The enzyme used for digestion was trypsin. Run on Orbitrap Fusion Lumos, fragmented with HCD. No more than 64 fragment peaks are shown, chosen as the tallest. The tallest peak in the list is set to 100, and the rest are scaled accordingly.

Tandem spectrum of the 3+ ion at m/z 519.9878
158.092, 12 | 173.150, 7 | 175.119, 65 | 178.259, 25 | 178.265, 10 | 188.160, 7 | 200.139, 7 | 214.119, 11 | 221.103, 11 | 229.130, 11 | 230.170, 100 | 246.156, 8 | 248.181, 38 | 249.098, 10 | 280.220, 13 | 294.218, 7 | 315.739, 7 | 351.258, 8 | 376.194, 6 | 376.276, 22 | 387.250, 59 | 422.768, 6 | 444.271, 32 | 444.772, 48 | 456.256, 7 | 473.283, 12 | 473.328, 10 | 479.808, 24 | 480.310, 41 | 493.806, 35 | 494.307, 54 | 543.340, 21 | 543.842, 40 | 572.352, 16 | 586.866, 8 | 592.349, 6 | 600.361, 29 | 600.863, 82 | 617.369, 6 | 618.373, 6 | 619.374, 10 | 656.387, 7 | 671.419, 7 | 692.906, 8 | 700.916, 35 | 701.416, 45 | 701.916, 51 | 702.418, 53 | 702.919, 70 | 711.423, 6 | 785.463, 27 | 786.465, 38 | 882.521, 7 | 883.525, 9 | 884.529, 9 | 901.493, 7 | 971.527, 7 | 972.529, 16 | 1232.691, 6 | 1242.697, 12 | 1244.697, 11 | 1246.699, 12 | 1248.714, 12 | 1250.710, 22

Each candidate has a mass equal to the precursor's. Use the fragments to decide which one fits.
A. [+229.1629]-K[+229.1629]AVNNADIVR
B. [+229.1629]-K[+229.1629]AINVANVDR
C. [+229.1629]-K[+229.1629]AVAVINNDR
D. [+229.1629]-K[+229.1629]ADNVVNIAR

Option D.

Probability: 0.99
Assignments: 175.119 (y_1), 246.156 (y_2), 473.283 (y_4), 572.352 (y_5), 671.419 (y_6), 785.463 (y_7), 971.527 (y_9), 294.218 (b_1++), 387.250 (b_3++), 444.271 (b_4++), 493.806 (b_5++), 543.340 (b_6++), 600.361 (b_7++), 158.092 (y_1-NH3), 229.130 (y_2-NH3), 456.256 (y_4-NH3), 230.170 (cleaved tag)